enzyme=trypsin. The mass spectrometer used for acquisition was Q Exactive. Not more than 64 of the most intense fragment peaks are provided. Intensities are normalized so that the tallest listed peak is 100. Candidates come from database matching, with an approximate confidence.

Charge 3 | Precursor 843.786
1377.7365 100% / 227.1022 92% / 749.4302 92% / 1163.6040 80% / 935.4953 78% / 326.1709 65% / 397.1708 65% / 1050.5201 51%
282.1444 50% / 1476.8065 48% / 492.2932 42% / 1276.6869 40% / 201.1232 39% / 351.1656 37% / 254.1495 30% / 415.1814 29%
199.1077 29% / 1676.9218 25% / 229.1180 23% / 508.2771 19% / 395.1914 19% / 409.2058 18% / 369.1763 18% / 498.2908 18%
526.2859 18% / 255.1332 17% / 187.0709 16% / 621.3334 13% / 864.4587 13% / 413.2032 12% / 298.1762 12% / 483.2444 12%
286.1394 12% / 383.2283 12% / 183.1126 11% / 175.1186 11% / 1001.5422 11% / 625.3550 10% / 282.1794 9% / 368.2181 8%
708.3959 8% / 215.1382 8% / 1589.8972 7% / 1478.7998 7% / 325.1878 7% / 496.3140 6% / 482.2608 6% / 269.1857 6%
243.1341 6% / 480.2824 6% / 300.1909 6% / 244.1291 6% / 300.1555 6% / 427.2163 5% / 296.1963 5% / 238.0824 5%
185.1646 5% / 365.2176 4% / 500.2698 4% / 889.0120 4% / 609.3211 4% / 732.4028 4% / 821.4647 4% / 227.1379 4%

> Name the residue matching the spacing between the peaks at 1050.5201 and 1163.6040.
With a residue mass of 113.0841, leucine or isoleucine (L/I) matches the gap of 113.0839.

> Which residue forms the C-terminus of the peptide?
R, arginine.

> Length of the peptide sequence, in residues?
It contains 23 residues.

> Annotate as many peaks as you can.
175.1186 y1, 492.2932 y4, 621.3334 y5, 749.4302 y6, 864.4587 y7, 935.4953 y8, 1050.5201 y9, 1163.6040 y10, 1276.6869 y11, 1377.7365 y12, 1476.8065 y13, 1589.8972 y14, 1676.9218 y15, 1001.5422 y18^2, 187.0709 b2, 300.1555 b3, 415.1814 b4, 732.4028 y6-NH3, 282.1444 b3-H2O, 397.1708 b4-H2O, 183.1126 int SL-H2O, 199.1077 int PE-CO, 201.1232 int SL, 215.1382 int TI, 227.1022 int PE, 229.1180 int LD, 244.1291 int DK, 282.1794 int VSL-H2O, 286.1394 int GLD, 300.1909 int VSL, 326.1709 int DIP, 413.2032 int PEVS, 526.2859 int PEVSL, 625.3550 int PEVSLV

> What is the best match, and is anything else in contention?
EGLDIPEVSLVTILDADKEGFLR (prob. 0.99)

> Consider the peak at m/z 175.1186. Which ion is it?
m/z: 175.1186 | Ion: y1 | Description: the last residue (R), charge 1+